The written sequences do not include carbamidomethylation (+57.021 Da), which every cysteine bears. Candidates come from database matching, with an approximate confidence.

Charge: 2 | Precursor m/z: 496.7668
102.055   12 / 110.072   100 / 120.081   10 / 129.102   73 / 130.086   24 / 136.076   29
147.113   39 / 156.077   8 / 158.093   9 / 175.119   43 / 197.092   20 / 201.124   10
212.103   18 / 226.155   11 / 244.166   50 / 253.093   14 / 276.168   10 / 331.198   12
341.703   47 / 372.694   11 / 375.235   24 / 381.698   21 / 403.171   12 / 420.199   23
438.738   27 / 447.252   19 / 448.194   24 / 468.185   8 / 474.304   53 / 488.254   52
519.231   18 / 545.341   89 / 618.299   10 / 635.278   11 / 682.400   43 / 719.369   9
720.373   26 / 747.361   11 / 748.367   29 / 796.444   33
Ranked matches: {"(fo)-APNHAVVTR": 0.90}
Mods: formylation on the N-terminus | Molecular formula: C42H69N15O13 | Monoisotopic mass: 991.5199 Da | Error: -0.9 ppm | Intensity explained: 62% | Bond coverage: 8 of 8 | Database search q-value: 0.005 | Protein: Serotransferrin (TF, P02787) | Protein's organism: Homo sapiens | Residues whose order the peaks leave open: none
Assigned peaks: y1 +R 175.12, y2 +T 276.17, y3 +V 375.24, y4 +V 474.30, y5 +A 545.34, y6 +H 682.40, y6 2+ 341.70, y7 +N 796.44, y8 2+ +P 447.25, b2 +(fo)-AP 197.09, b4 +NH 448.19, b5 +A 519.23, b6 +V 618.30, y1-NH3 158.09, y8-NH3 2+ 438.74, a4 420.20, prec-NH3 2+ 488.25, int VT 201.12, int PN 212.10, imm H 110.07

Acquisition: Species listed for the study: Homo sapiens and Mycobacterium tuberculosis H37Rv. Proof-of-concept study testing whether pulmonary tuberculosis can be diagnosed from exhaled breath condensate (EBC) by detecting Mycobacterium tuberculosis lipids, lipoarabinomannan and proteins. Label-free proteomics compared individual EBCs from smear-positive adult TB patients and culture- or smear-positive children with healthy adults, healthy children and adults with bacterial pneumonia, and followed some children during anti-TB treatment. Recorded for this sample: material: exhaled breath condensate; extract: total protein, trypsin digest. The proteins had been digested by trypsin. The experiment used Q Exactive HF-X as its mass spectrometer.